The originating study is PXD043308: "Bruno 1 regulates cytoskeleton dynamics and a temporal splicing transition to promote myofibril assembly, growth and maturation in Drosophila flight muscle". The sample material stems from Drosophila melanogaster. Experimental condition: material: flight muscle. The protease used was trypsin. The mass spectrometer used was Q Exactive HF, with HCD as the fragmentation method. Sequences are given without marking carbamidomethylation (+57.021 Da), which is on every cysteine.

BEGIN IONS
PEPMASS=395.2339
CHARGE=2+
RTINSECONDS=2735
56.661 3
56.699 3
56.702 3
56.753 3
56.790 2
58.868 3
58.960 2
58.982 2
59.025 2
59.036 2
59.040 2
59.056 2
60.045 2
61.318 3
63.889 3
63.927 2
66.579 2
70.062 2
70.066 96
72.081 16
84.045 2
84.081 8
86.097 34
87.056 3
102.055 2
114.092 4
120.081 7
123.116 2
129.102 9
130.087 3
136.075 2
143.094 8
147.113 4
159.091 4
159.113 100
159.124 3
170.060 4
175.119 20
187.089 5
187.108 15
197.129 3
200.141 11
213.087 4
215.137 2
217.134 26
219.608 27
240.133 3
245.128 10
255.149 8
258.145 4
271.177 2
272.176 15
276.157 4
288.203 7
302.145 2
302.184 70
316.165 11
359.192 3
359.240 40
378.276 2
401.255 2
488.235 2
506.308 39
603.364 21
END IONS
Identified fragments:
* 175.119 = y1
* 288.203 = y2
* 359.240 = y3
* 506.308 = y4
* 603.364 = y5
* 302.184 = y5++
* 187.108 = b2
* 271.177 = y2-NH3
* 60.045 = a1
* 159.113 = a2
* 197.129 = VP internal
* 217.134 = PF-CO internal
* 245.128 = PF internal
* 316.165 = PFA internal
* 70.066 = imm P
* 72.081 = imm V
* 86.097 = imm L/I
* 120.081 = imm F
First choice: SVPFAIR (prob. 95%)
Modified residues: none; Mass error: -1.6 ppm; Cleavages seen: 5 of 6; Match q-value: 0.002; Protein match: SAM50-like protein CG7639 (CG7639, Q9V784); Location: 227-233; Measured neutral mass: 788.453 Da; Stretches of unproven order: S1-V2